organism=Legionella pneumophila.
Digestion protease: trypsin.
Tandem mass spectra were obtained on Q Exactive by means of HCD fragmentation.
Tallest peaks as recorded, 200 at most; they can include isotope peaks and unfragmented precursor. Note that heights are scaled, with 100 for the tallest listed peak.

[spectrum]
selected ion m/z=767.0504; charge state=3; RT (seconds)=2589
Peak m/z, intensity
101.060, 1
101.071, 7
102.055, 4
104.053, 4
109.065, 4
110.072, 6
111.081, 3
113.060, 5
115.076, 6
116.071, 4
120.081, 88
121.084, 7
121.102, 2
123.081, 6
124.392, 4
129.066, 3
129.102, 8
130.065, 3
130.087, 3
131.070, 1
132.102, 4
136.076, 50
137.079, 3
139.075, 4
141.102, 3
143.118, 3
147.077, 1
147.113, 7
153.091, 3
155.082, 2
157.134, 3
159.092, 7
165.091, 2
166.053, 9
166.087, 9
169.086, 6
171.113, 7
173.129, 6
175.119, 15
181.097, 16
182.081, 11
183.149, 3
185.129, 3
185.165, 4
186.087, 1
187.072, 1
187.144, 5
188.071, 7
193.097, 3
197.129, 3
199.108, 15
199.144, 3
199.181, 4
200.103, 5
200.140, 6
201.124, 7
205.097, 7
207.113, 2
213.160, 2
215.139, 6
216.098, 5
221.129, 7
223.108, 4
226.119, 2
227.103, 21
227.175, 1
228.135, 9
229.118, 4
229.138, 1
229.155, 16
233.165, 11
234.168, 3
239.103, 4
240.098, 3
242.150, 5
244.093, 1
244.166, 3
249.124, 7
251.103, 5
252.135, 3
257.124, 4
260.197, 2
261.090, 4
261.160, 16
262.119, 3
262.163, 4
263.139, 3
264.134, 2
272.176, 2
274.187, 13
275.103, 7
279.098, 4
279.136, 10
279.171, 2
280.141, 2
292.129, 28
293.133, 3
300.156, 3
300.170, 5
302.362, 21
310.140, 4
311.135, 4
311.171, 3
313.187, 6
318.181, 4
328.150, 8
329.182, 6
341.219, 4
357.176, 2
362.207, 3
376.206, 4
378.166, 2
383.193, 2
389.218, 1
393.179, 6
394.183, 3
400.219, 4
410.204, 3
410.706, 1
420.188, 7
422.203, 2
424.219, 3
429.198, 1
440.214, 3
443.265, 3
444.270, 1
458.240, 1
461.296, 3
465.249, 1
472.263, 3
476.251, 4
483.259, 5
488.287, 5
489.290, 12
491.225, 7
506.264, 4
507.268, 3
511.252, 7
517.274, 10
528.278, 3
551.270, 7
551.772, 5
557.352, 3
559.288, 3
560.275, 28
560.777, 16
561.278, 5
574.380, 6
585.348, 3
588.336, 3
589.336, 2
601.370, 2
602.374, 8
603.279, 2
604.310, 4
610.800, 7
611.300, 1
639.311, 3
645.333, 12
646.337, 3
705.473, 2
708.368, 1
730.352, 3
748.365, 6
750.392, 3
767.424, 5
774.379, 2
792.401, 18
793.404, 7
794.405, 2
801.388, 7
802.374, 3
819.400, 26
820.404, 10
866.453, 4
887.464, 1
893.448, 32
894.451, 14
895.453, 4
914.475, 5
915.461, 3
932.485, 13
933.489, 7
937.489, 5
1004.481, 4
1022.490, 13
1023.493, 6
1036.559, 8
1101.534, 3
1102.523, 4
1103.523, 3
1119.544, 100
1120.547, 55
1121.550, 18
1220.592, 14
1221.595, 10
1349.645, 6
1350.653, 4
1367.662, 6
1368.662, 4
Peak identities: 101.071 -> Imm-Q | 102.055 -> Imm-E | 120.081 -> Imm-F | 121.084 -> Imm-F isotope | 129.066 -> int(GA) | 136.076 -> Imm-Y | 137.079 -> Imm-Y isotope | 157.134 -> int(AL-CO) | 171.113 -> int(TP-CO) | 173.129 -> int(LS-CO) | 175.119 -> y1 | 181.097 -> int(TP-H2O) | 185.129 -> int(AL) | 199.108 -> int(TP) | 200.103 -> int(QA) | 201.124 -> int(LS) | 216.098 -> int(SGA) | 221.129 -> int(FT-CO) | 227.103 -> int(PE) | 229.118 -> int(EV) | 233.165 -> int(LF-CO) | 234.168 -> int(LF-CO) isotope | 242.150 -> int(GAL) | 244.093 -> int(NE) | 249.124 -> int(FT) | 257.124 -> int(QQ) | 261.160 -> int(LF) | 262.163 -> int(LF) isotope | 264.134 -> a2 | 274.187 -> y2 | 275.103 -> b2-NH3 | 292.129 -> b2 | 293.133 -> b2 isotope | 310.140 -> int(TPE-H2O) | 313.187 -> int(QAL) | 328.150 -> int(TPE) | 329.182 -> int(ALSG) | 362.207 -> int(LFT) | 378.166 -> int(ETF) | 389.218 -> int(GALF) | 400.219 -> int(QALS) | 420.188 -> b3 | 429.198 -> int(TPET) | 491.225 -> b4 | 517.274 -> y4 | 551.270 -> y9-H2O++ | 551.772 -> y9-H2O++ isotope | 560.275 -> y9++ | 560.777 -> y9++ isotope | 561.278 -> y9++ 2nd isotope | 603.279 -> int(PETFQ) | 604.310 -> b5 | 610.800 -> y10++ | 611.300 -> y10++ isotope | 645.333 -> y5 | 646.337 -> y5 isotope | 730.352 -> b7-H2O | 748.365 -> b7 | 792.401 -> y6 | 793.404 -> y6 isotope | 794.405 -> y6 2nd isotope | 801.388 -> b8-H2O | 802.374 -> b8-NH3 | 819.400 -> b8 | 820.404 -> b8 isotope | 893.448 -> y7 | 894.451 -> y7 isotope | 895.453 -> y7 2nd isotope | 914.475 -> b9-H2O | 915.461 -> b9-NH3 | 932.485 -> b9 | 933.489 -> b9 isotope | 1004.481 -> y8-H2O | 1022.490 -> y8 | 1023.493 -> y8 isotope | 1101.534 -> y9-H2O | 1102.523 -> y9-NH3 | 1103.523 -> y9-NH3 isotope | 1119.544 -> y9 | 1120.547 -> y9 isotope | 1121.550 -> y9 2nd isotope | 1220.592 -> y10 | 1221.595 -> y10 isotope | 1349.645 -> y11-H2O | 1350.653 -> y11-H2O isotope | 1367.662 -> y11 | 1368.662 -> y11 isotope
Candidate sequences:
1. YQQALSGALFTPETFQNEVR (0.99)
Molecular formula: C103H155N27O33; Monoisotopic mass: 2298.1281 Da; Mass error: +0.6 ppm; Intensity explained: 67%; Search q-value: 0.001; Neutral mass: 2298.129 Da; Residues the ladder does not order: Y1-Q2, S6-G7, N17-E18